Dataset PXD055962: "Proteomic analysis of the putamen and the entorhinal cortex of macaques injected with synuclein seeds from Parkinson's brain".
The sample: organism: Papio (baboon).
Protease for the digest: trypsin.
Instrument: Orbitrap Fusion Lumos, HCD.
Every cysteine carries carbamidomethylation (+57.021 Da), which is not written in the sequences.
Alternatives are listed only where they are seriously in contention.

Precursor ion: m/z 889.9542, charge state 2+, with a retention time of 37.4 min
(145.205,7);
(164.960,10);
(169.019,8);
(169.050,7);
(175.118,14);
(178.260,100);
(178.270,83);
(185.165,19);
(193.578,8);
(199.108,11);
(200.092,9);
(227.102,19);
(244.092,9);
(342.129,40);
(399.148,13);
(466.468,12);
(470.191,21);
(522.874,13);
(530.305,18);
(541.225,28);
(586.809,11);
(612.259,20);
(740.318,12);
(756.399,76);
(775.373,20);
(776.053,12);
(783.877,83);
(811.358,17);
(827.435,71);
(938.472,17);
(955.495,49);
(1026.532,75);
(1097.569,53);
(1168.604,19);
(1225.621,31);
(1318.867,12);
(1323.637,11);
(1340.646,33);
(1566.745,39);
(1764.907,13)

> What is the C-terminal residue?
It is arginine (R).

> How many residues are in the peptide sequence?
The peptide has 17 residues.

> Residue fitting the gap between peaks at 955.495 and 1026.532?
gap=71.037; residue=alanine (A); residue mass=71.037

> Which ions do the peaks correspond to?
175.118 (y1) | 530.305 (y4) | 756.399 (y6) | 827.435 (y7) | 955.495 (y8) | 1026.532 (y9) | 1097.569 (y10) | 1168.604 (y11) | 1225.621 (y12) | 1340.646 (y13) | 1566.745 (y15) | 783.877 (y15++) | 938.472 (y8-NH3) | 1323.637 (y13-NH3) | 185.165 (a2) | 199.108 (internal PE-CO) | 227.102 (internal PE) | 244.092 (internal DGA) | 342.129 (internal PED) | 399.148 (internal PEDG) | 470.191 (internal PEDGA) | 541.225 (internal PEDGAA)

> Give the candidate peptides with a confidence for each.
#1 VIPEDGAAAQAPEQVQR, very strong, 99%

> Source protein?
2-oxoglutarate dehydrogenase-like, mitochondrial (OGDHL, A0A2I3MP74, Papio anubis), residues 897 to 913.

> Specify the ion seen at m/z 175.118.
m/z 175.118 is y1: the last residue (R), charge 1+.